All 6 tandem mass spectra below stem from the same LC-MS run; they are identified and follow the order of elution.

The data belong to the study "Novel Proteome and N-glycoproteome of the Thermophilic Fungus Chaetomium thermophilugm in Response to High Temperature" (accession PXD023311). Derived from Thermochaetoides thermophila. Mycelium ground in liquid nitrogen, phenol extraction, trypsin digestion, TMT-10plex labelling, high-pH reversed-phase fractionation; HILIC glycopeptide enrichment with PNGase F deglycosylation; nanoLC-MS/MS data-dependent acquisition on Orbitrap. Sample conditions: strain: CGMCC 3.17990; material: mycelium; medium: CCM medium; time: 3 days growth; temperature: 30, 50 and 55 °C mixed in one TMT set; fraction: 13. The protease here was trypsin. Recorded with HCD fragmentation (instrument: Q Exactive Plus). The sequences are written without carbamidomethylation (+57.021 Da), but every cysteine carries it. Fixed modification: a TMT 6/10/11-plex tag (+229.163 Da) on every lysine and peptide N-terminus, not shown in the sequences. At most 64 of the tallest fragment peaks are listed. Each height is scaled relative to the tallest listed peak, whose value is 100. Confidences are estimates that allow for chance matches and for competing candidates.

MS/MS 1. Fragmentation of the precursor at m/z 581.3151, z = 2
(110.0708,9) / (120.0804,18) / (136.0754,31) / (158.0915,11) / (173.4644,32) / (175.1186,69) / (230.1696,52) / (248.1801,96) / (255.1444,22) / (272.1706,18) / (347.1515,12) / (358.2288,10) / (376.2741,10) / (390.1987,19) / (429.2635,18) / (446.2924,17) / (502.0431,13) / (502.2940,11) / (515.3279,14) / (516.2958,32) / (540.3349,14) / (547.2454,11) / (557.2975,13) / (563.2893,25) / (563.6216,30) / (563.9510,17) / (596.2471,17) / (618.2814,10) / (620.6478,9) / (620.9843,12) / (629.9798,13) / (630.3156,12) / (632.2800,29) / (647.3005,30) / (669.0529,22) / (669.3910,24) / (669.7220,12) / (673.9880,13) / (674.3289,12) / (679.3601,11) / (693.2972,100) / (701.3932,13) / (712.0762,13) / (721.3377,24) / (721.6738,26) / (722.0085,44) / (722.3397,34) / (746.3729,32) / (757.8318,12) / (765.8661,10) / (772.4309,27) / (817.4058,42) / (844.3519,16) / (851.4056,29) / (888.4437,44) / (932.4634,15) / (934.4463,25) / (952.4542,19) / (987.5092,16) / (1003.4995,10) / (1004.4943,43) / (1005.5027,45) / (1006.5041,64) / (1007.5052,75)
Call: CAGEVAAVR (99%)
Protein match: P/Homo B domain-containing protein (CTHT_0073410, G0SHU5); Measured neutral mass: 1160.616 Da; Residues the ladder does not order: G3-E4
Annotation: 158.0915 y1-NH3; 175.1186 y1; 230.1696 tag ion; 390.1987 b1; 515.3279 y5; 647.3005 b4; 701.3932 y7; 746.3729 b5; 772.4309 y8; 817.4058 b6; 888.4437 b7; 987.5092 b8

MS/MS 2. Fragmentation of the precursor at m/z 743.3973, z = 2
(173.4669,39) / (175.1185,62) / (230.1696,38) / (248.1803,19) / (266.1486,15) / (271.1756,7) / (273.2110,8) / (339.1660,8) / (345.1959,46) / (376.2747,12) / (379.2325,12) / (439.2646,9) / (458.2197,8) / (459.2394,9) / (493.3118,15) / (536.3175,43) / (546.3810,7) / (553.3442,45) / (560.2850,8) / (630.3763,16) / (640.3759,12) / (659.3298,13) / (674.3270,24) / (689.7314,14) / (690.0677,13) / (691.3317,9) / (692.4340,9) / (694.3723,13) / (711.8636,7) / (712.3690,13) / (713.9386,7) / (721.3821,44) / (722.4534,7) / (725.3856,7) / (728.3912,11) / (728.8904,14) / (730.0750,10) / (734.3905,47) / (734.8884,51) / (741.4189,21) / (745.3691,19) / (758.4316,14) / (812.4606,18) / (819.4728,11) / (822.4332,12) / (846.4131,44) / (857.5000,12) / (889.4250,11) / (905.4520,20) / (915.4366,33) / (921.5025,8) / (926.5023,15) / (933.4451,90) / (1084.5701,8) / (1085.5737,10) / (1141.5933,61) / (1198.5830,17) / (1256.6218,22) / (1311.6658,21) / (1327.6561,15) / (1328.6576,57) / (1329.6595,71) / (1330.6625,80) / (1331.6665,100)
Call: DGGTNATSPPAIR (99%)
Protein match: Uncharacterized protein (CTHT_0067230, G0SGQ9); Measured neutral mass: 1484.780 Da; Residues the ladder does not order: P9-A11
Annotation: 175.1185 y1; 230.1696 tag ion; 266.1486 int. PPA; 271.1756 y2-NH3; 345.1959 b1; 379.2325 int. PPAI; 439.2646 y4-NH3; 459.2394 b3; 536.3175 y5-NH3; 553.3442 y5; 560.2850 b4; 640.3759 y6; 674.3270 b5; 734.3905 prec-H2O^2+; 734.8884 prec-NH3^2+; 741.4189 y7; 745.3691 b6; 812.4606 y8; 846.4131 b7; 905.4520 a8; 915.4366 b8-H2O; 926.5023 y9; 933.4451 b8; 1084.5701 y11; 1085.5737 y11 13C; 1141.5933 y12; 1198.5830 b11; 1311.6658 b12

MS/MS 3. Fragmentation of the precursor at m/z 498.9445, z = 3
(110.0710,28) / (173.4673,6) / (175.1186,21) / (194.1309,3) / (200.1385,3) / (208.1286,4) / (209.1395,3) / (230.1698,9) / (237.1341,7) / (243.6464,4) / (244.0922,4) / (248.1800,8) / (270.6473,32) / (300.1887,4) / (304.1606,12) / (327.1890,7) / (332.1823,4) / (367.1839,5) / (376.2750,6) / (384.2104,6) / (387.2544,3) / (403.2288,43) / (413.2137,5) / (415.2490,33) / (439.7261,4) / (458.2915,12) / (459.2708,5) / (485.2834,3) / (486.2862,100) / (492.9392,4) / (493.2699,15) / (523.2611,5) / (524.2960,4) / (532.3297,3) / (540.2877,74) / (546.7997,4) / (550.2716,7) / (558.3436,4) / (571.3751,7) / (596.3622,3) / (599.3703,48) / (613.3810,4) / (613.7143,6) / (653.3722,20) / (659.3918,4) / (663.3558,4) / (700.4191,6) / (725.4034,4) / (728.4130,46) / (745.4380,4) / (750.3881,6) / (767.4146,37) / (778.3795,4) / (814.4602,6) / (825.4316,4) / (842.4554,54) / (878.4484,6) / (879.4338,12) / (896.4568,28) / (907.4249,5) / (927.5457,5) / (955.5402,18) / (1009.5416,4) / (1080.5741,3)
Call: GQALENLHVER (99%)
Protein match: KH RNA-binding domain-containing protein (CTHT_0029580, G0S8E3); Measured neutral mass: 1493.812 Da; Residues the ladder does not order: G1-Q2
Annotation: 110.0710 imm H; 175.1186 y1; 209.1395 int. HV-CO; 230.1698 tag ion; 237.1341 int. HV; 244.0922 int. EN; 270.6473 y4^2+; 304.1606 y2; 327.1890 y5^2+; 384.2104 y6^2+; 387.2544 a2; 403.2288 y3; 415.2490 b2; 439.7261 y7-H2O^2+; 458.2915 a3; 486.2862 b3; 492.9392 prec-H2O^3+; 493.2699 prec-NH3^3+; 523.2611 y4-NH3; 540.2877 y4; 546.7997 b8^2+; 571.3751 a4; 599.3703 b4; 653.3722 y5; 700.4191 a5; 728.4130 b5; 750.3881 y6-NH3; 767.4146 y6; 814.4602 a6; 825.4316 b6-NH3; 842.4554 b6; 878.4484 y7-H2O; 879.4338 y7-NH3; 896.4568 y7; 927.5457 a7; 955.5402 b7; 1009.5416 y8; 1080.5741 y9

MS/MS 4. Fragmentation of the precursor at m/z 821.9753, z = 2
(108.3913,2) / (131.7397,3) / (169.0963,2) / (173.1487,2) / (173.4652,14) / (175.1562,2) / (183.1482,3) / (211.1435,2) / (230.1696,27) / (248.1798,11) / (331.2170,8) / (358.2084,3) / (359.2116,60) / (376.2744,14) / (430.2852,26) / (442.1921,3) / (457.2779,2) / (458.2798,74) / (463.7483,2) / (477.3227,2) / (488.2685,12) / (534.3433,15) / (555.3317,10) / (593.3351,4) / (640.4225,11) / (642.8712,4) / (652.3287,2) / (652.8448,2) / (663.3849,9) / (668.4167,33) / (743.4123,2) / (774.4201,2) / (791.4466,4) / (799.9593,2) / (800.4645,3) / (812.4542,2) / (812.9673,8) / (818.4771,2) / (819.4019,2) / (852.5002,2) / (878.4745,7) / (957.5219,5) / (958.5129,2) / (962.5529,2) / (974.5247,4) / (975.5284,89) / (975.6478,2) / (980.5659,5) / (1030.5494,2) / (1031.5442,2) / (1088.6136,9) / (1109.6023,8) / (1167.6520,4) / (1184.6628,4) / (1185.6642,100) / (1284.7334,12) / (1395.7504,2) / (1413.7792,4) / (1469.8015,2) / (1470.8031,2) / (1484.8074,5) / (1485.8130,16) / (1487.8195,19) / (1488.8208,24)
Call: EVPLPSQEGTK (99%)
Protein match: NADH-ubiquinone oxidoreductase-like protein (CTHT_0046020, G0S9I6); Measured neutral mass: 1641.936 Da; Residues the ladder does not order: none
Annotation: 183.1482 int. PL-CO; 211.1435 int. PL; 230.1696 tag ion; 331.2170 a1; 359.2116 b1; 376.2744 y1; 430.2852 a2; 442.1921 int. PSQE; 458.2798 b2; 477.3227 y2; 488.2685 y7^2+; 534.3433 y3; 555.3317 b3; 593.3351 y9^2+; 640.4225 a4; 642.8712 y10^2+; 652.3287 int. PLPSQE; 663.3849 y4; 668.4167 b4; 774.4201 y5-NH3; 791.4466 y5; 812.9673 prec-H2O^2+; 852.5002 b6; 878.4745 y6; 957.5219 y7-H2O; 962.5529 b7-H2O; 975.5284 y7; 980.5659 b7; 1088.6136 y8; 1109.6023 b8; 1167.6520 y9-H2O; 1185.6642 y9; 1284.7334 y10

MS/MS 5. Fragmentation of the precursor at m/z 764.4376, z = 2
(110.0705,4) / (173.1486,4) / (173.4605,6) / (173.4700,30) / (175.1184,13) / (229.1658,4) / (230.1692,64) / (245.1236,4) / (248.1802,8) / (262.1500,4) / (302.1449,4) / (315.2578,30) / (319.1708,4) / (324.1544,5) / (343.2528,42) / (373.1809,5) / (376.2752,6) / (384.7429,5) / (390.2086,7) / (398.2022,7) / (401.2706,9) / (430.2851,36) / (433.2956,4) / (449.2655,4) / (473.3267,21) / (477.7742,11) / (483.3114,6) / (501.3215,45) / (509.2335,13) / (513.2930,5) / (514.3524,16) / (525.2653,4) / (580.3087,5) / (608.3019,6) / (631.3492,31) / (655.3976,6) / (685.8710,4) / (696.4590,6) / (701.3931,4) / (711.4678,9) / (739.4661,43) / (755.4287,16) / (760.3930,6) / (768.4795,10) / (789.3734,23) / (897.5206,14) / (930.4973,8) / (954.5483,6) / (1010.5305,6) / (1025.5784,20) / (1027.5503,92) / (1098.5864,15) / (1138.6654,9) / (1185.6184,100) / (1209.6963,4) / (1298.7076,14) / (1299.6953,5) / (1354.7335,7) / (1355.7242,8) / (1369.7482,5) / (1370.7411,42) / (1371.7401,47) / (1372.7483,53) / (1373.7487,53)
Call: ISAPGLEGAIAGSR (99%)
Protein match: Eukaryotic translation initiation factor 5B (CTHT_0029840, G0S8G9); Measured neutral mass: 1526.861 Da; Residues the ladder does not order: none
Annotation: 175.1184 y1; 230.1692 tag ion; 245.1236 y2-NH3; 262.1500 y2; 302.1449 y3-NH3; 315.2578 a1; 319.1708 y3; 343.2528 b1; 373.1809 y4-NH3; 390.2086 y4; 430.2851 b2; 473.3267 a3; 483.3114 b3-H2O; 501.3215 b3; 525.2653 int. PGLEGA; 631.3492 y7; 655.3976 b5; 755.4287 prec-H2O^2+; 760.3930 y8; 768.4795 b6; 897.5206 b7; 930.4973 y10; 954.5483 b8; 1010.5305 y11-NH3; 1025.5784 b9; 1027.5503 y11; 1098.5864 y12; 1138.6654 b10; 1185.6184 y13; 1209.6963 b11

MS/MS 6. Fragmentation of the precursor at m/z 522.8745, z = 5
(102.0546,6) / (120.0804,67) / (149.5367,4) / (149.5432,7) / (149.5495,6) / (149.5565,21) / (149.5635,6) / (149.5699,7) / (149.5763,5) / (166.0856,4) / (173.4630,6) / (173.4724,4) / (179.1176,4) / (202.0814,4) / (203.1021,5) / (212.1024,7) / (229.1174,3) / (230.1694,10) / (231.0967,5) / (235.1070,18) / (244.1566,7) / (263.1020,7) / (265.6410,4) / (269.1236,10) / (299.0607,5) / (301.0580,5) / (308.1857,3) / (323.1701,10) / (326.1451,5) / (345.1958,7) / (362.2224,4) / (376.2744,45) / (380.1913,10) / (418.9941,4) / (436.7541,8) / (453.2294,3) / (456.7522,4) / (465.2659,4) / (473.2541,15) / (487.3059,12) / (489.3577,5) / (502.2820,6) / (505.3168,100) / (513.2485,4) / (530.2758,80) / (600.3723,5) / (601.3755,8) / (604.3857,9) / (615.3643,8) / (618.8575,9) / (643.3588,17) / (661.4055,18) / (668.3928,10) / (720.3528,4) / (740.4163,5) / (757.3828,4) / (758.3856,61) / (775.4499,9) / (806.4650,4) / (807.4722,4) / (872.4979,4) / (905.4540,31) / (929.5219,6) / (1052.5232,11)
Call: DQGIDFFSSNVELGPNGVEK (99%)
Protein match: Malate dehydrogenase (CTHT_0032190, G0S4Z3); Measured neutral mass: 2609.336 Da; Residues the ladder does not order: S8-L13
Annotation: 102.0546 imm E; 120.0804 imm F; 202.0814 int. SN; 212.1024 int. PN; 229.1174 int. ID; 230.1694 tag ion; 235.1070 int. FS; 244.1566 y2-H2O^2+; 263.1020 int. DF; 269.1236 int. GPN; 326.1451 int. GPNG; 345.1958 b1; 376.2744 y1; 436.7541 y6^2+; 456.7522 y7-NH3^2+; 465.2659 y7^2+; 473.2541 b2; 487.3059 y2-H2O; 502.2820 a3; 505.3168 y2; 513.2485 b3-NH3; 530.2758 b3; 604.3857 y3; 615.3643 a4; 643.3588 b4; 661.4055 y4; 758.3856 b5; 775.4499 y5; 872.4979 y6; 905.4540 b6; 929.5219 y7; 1052.5232 b7